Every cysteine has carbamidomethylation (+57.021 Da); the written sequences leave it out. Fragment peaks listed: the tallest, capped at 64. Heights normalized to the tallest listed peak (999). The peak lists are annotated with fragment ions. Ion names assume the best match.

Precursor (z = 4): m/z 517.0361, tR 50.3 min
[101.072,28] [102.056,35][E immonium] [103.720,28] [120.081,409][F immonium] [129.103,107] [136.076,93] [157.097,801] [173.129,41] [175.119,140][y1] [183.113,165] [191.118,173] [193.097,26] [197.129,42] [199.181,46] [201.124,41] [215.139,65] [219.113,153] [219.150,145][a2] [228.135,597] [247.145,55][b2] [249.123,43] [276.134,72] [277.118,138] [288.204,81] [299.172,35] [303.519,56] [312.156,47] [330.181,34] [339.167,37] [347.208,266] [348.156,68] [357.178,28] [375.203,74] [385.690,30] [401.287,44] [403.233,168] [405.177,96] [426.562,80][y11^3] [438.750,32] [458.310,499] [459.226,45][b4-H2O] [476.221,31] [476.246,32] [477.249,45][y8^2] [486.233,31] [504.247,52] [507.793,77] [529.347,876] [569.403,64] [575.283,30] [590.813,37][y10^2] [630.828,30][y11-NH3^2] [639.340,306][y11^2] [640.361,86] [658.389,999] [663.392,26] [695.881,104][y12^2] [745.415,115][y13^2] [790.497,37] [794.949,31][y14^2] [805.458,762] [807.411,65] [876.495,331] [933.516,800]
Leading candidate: FVETVVLPNIAHEADRVR
Chance of being right: 90%
Formula: C92H149N27O27 | Error: +1.8 ppm | Matched intensity: 16% | Cleavages seen: 8 of 17 | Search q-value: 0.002 | Protein match: Stage IV sporulation protein A (spoIVA, A0ABT6TF68) | Observed mass: 2064.115 Da

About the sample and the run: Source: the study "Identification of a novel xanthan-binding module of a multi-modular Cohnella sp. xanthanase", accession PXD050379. Species of origin: Cohnella sp. Sample details: strain: 56 VKM B-36720; genome: JAZDQE000000000; material: culture supernatant (secretome); extract: in-gel tryptic digest. Protease used: trypsin. How were the spectra acquired? On Q Exactive HF, using HCD.